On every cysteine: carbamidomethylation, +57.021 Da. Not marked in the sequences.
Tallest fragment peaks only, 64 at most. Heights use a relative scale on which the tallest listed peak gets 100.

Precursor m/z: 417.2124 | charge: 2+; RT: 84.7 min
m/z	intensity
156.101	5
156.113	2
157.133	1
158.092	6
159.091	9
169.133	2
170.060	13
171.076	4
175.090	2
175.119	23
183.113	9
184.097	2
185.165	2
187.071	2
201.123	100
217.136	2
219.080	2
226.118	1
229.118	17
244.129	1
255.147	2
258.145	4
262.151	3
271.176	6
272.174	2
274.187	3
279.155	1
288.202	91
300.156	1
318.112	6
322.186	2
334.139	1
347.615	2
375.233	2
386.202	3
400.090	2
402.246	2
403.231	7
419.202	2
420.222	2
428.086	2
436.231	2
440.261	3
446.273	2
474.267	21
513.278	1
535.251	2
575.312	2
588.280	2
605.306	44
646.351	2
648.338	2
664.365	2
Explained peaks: y(1) +R (175.119), y(2) +L (288.202), y(3) +D (403.231), y(4) +A (474.267), y(5) +M (605.306), b(2) +DL (229.118), y(1)-NH3 (158.092), y(2)-NH3 (271.176), y(3)-NH3 (386.202), y(5)-NH3 (588.280), a(2) (201.123), int(AD) (187.071), int(ADL) (300.156), int(MAD) (318.112)
Putative peptide: DLMADLR [99%]
Modifications: none; Monoisotopic mass: 832.4113 Da; Precursor error: -1.2 ppm; Intensity explained: 75%; Bonds covered: 5 of 6; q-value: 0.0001; Precursor neutral mass: 832.410 Da

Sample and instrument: The study's record names Alteromonas macleodii and Ruegeria pomeroyi DSS-3. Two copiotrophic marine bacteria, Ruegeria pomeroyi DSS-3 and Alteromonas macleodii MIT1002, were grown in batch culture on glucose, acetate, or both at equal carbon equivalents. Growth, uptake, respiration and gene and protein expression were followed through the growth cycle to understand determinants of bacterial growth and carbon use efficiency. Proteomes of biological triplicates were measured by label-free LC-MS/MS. Digested with trypsin. Recorded on Orbitrap Fusion.